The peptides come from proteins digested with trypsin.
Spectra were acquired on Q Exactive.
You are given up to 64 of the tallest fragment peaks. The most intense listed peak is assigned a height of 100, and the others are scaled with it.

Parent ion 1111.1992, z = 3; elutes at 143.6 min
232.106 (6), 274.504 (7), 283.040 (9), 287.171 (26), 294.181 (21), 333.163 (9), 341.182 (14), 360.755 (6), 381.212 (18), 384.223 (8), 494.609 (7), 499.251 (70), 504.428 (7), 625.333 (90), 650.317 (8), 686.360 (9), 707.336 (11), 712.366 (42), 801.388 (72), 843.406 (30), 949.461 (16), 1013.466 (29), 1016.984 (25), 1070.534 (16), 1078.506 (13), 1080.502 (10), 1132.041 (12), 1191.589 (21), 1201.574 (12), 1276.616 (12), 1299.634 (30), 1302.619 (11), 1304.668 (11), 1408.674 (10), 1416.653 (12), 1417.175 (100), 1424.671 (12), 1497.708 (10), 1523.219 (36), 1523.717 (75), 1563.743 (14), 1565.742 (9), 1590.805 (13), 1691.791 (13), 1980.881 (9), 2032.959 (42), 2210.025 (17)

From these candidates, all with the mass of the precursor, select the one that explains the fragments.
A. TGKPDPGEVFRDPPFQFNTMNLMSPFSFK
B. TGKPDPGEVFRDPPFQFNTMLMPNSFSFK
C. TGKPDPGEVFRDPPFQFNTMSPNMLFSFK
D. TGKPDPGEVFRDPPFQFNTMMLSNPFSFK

Final answer: A, TGKPDPGEVFRDPPFQFNTMNLMSPFSFK.

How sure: 0.99
Marked peaks:
294.181 → y2
381.212 → y3
625.333 → y5
712.366 → y6
843.406 → y7
1070.534 → y9
1201.574 → y10
1302.619 → y11
1416.653 → y12
1563.743 → y13
1691.791 → y14
2032.959 → y17
1016.984 → y17 2+
1417.175 → y24 2+
1523.219 → y26 2+
287.171 → b3
384.223 → b4
499.251 → b5
1299.634 → b12
650.317 → b12 2+
1408.674 → y24-NH3 2+
949.461 → b17-H2O 2+
341.182 → internal KPD
686.360 → internal PGEVFR
1523.717 → y26 2+ isotope